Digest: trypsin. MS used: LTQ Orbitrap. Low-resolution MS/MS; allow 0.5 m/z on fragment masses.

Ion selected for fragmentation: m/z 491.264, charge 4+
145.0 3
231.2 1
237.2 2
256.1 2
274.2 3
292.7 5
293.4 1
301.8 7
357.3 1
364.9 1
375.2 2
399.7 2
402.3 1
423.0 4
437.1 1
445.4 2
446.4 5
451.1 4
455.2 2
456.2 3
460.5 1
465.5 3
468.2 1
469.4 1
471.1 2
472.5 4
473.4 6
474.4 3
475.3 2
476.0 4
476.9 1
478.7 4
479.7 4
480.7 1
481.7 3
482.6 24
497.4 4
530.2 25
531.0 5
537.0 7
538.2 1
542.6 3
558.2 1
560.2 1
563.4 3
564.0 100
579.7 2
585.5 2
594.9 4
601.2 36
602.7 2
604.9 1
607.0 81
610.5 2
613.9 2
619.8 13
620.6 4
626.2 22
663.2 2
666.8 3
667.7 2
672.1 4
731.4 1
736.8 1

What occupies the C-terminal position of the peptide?
R (arginine).

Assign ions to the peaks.
| m/z | ion |
|---|---|
| 473.4 | y4 |
| 537.0 | y9^2 |
| 610.5 | y10^2 +M(+15.99) |
| 666.8 | y11^2 +L |
| 530.2 | y13^3 +VR |
| 564.0 | y14^3 +T |
| 607.0 | y15^3 +E |
| 626.2 | y16^3 +G |
| 145.0 | b2 +SG |
| 274.2 | b3 +E |
| 375.2 | b4 +T |
| 619.8 | y16-H2O^3 |

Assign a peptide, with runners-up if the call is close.
1) SGETVRLM(+15.99)DLLEEGLKR [0.99]

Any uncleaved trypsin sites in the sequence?
The count is 2, after R6 and K16.

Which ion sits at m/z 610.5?
The peak at m/z 610.5 comes from y10^2, that is, the last 10 residues (MDLLEEGLKR), charge 2+.

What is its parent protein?
Arginine--tRNA ligase, cytoplasmic (Rars1, Q9D0I9), residues 456 to 472.